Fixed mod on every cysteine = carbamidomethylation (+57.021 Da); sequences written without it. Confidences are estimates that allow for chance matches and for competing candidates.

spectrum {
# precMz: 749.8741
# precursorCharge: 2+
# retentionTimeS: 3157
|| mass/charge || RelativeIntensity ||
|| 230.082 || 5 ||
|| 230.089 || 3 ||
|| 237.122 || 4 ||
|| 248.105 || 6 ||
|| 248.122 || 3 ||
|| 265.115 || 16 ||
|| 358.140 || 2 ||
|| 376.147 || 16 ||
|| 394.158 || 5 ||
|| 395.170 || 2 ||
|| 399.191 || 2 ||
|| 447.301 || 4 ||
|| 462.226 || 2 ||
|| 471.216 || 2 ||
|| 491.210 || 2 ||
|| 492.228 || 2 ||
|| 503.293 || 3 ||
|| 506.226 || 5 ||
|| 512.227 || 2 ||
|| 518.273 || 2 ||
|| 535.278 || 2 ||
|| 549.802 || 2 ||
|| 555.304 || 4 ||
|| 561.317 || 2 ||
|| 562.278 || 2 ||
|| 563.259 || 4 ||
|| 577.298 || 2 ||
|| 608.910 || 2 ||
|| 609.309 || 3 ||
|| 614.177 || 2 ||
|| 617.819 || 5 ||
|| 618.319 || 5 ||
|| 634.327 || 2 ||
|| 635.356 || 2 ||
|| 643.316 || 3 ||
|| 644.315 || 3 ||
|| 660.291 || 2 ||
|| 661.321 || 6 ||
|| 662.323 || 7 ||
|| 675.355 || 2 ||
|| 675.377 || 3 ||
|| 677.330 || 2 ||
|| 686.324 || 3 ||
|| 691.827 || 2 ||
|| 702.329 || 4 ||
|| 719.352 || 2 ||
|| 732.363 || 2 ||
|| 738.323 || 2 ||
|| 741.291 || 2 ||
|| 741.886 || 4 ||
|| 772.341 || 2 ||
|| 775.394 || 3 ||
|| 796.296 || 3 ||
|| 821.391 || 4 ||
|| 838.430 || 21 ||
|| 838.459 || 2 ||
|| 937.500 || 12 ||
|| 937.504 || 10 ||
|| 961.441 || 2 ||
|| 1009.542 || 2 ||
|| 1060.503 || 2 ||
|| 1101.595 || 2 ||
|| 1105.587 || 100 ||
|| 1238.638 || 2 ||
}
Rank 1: YTEPAVYNDIVSK - almost certain
Modified residues: none; Error: -1.0 ppm; Cleavages seen: 7 of 12; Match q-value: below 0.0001; Species: Flavobacterium johnsoniae; Residues whose order the peaks leave open: Y1-T2, D9-K13
Fragment annotation:
m/z 1105.587: y10
m/z 838.430: y7
m/z 376.147: b3-H2O
m/z 265.115: b2
m/z 937.500: y8
m/z 661.321: b6
m/z 394.158: b3
m/z 618.319: y11(2+) M+1
m/z 617.819: y11(2+)
m/z 506.226: internal YNDI
m/z 237.122: a2
m/z 821.391: y7-NH3
m/z 609.309: y11-NH3(2+)
m/z 675.377: y6
m/z 643.316: b6-H2O
m/z 491.210: b4
m/z 561.317: y5

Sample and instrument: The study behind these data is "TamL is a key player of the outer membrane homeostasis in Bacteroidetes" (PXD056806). The biological material was derived from Flavobacterium johnsoniae. Conditions of this sample: medium: CYE medium. The sample was digested using trypsin. The experiment used timsTOF Pro as its mass spectrometer.